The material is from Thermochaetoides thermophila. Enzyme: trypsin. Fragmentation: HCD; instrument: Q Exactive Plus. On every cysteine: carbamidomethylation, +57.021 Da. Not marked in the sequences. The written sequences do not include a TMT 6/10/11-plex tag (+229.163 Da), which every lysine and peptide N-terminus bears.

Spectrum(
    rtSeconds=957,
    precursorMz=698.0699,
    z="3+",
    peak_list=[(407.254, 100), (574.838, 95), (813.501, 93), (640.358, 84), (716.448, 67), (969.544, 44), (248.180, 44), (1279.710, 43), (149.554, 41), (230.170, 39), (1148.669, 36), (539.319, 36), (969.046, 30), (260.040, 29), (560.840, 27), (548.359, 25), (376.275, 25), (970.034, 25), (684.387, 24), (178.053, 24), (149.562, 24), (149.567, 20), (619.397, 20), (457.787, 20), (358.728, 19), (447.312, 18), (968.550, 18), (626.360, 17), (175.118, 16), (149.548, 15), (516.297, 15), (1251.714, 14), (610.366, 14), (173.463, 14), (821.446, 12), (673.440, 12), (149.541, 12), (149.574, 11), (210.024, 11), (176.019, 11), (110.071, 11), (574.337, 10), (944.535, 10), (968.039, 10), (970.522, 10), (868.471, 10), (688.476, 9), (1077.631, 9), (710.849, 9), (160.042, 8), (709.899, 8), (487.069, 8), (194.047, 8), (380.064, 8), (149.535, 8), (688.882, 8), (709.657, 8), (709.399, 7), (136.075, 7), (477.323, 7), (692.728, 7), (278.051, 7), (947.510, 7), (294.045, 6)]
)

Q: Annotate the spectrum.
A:
mz,ion
407.254,y(6) 2+
574.838,b(6) 2+
813.501,y(6)
640.358,b(7) 2+
716.448,y(5)
1279.710,b(7)
230.170,intact tag
1148.669,b(6)
539.319,b(5) 2+
548.359,y(3)
376.275,y(1)
619.397,y(4)
457.787,b(4) 2+
358.728,y(5) 2+
447.312,y(2)
1251.714,a(7)
944.535,y(7)
688.476,b(2)
1077.631,b(5)
688.882,b(8) 2+
136.075,Y immonium

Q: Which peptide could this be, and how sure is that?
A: TKPEYAMPPATAK
Conf.: 99%

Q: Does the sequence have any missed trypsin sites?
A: Missed cleavages: none.

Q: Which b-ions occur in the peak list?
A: b2, b4, b5, b6, b7 and b8.

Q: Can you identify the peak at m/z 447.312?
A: The annotation at m/z 447.312 is y(2), which stands for the last 2 residues (AK), charge 1+.